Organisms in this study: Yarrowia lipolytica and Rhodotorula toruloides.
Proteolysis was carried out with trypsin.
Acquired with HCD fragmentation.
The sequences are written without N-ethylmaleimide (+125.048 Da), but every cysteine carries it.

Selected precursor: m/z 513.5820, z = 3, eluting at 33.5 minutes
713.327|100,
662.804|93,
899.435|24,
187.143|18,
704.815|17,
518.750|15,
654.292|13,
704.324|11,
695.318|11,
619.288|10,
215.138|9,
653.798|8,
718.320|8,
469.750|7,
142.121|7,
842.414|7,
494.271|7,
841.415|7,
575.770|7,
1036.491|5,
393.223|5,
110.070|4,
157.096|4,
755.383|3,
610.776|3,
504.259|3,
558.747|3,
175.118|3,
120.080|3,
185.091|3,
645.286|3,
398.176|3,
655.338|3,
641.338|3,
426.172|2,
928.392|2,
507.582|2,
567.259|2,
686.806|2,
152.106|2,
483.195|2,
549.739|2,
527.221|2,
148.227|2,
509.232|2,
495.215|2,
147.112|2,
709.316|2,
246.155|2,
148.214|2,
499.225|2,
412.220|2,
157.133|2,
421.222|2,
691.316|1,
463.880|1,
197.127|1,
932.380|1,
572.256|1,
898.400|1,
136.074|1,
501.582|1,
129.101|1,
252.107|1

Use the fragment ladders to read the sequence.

The precursor ion at m/z 513.5820 carries charge 3+, so its neutral mass is 1537.724 Da.

y ions in order from the C-terminus, measured from water plus a proton (19.018):
y1 175.118: +156.100 = R
y2 246.155: +71.037 = A
y3 393.223: +147.068 = F
y4 494.271: +101.048 = T
y5 641.338: +147.067 = F
y6 755.383: +114.045 = N
y7 842.414: +87.031 = S
y8 899.435: +57.021 = G
y9 1036.491: +137.056 = H
Difference between MH+ and the last y ion: 502.24 = residues left unassigned

b ladder from the N-terminus, baseline proton = 1.007:
b2 215.138: +214.131 = tentatively L/I + T, order unknown
b 898.400: +683.262 = residues left unassigned

Joining the ladders at b 215.138 and y 1036.491: 288.11 = residues left unassigned

Combined: [214.131][288.11]HGSNFTFAR. These steps give only the mass of each gap.

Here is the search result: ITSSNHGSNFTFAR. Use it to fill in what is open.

214.131 = IT (calculated 214.132)
288.11 = SSN (calculated 288.107)
The whole peptide comes to 1537.727 Da, against 1537.724 measured.

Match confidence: confident
Fragment ions:
- immonium H, 110.070
- immonium F, 120.080
- y1, 175.118
- a2, 187.143
- b2-H2O, 197.127
- b2, 215.138
- y2, 246.155
- int(NH), 252.107
- y3, 393.223
- int(SSNH), 426.172
- y4, 494.271
- precursor-H2O^3, 507.582
- y9^2, 518.750
- y10-NH3^2, 567.259
- y10^2, 575.770
- y11-NH3^2, 610.776
- y11^2, 619.288
- y5, 641.338
- y12-H2O^2, 653.798
- y12-NH3^2, 654.292
- y12^2, 662.804
- y13-H2O^2, 704.324
- y13-NH3^2, 704.815
- y13^2, 713.327
- y6, 755.383
- y7, 842.414
- b9, 898.400
- y8, 899.435
- y9, 1036.491